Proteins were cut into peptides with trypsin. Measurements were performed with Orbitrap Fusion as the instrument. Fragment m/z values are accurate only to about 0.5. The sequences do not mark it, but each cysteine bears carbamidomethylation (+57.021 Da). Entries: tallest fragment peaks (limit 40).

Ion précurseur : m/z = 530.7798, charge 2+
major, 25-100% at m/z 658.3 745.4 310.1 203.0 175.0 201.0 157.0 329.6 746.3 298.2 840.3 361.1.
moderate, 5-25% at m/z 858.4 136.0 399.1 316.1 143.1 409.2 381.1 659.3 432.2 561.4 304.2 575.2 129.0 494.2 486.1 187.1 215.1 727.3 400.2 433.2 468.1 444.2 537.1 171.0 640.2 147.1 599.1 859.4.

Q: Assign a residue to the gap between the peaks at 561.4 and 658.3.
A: The distance between the peaks is 96.9, which fits the residue mass of proline (P), 97.1.

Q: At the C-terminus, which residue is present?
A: K, that is, lysine.

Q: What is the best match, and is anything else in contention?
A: SDLSPEATLK (prob. 0.99)

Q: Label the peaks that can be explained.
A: 147.1 = y1, 361.1 = y3, 432.2 = y4, 561.4 = y5, 658.3 = y6, 329.6 = y6 2+, 745.4 = y7, 858.4 = y8, 203.0 = b2, 316.1 = b3, 129.0 = y1-H2O, 727.3 = y7-H2O, 298.2 = b3-H2O, 175.0 = a2, 659.3 = y6 iso1, 746.3 = y7 iso1, 859.4 = y8 iso1

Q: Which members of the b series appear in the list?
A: b2 and b3.

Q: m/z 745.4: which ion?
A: The peak at m/z 745.4 is assigned to y7, which represents the last 7 residues (SPEATLK), charge 1+.